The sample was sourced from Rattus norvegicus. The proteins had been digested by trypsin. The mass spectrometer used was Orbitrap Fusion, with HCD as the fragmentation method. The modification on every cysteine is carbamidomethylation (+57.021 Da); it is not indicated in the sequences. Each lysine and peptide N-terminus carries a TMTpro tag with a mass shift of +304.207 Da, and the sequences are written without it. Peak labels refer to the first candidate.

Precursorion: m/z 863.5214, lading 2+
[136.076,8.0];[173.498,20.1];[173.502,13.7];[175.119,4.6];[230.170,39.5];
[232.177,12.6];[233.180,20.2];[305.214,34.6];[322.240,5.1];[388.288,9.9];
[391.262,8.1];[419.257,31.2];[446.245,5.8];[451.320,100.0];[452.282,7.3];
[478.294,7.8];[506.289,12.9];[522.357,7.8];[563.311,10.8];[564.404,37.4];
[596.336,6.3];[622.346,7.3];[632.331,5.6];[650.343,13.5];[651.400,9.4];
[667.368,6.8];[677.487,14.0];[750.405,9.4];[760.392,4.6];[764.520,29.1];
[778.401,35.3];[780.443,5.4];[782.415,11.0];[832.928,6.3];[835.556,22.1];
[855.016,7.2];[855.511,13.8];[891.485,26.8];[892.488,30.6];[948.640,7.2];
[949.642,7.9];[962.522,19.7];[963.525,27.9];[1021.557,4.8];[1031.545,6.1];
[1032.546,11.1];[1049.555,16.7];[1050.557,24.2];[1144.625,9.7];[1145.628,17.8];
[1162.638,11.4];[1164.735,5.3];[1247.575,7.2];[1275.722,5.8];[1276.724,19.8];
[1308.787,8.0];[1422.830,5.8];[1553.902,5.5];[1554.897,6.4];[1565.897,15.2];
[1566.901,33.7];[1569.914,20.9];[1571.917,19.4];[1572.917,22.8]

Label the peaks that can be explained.
y1 +K 451.320 | y2 +L 564.404 | y3 +L 677.487 | y4 +S 764.520 | y5 +A 835.556 | y6 +L 948.640 | b1 +N 419.257 | b2 +S 506.289 | b3 +G 563.311 | b4 +S 650.343 | b5 +Q 778.401 | b6 +L 891.485 | b7 +A 962.522 | b8 +S 1049.555 | b9 +L 1162.638 | b10 +L 1275.722 | b4-H2O 632.331 | b5-H2O 760.392 | b8-H2O 1031.545 | b9-H2O 1144.625 | a1 391.262 | a2 478.294 | a4 622.346 | a5 750.405 | a8 1021.557 | intact tag 305.214 | y6 isotope 949.642

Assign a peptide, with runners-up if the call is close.
* NSGSQLASLLK (very strong)

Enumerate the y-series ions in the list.
y1, y2, y3, y4, y5 and y6.

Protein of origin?
NAD(+) hydrolase SARM1 (Sarm1, D3ZUM2), residues 571 to 581.

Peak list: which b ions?
b1, b2, b3, b4, b5, b6, b7, b8, b9 and b10.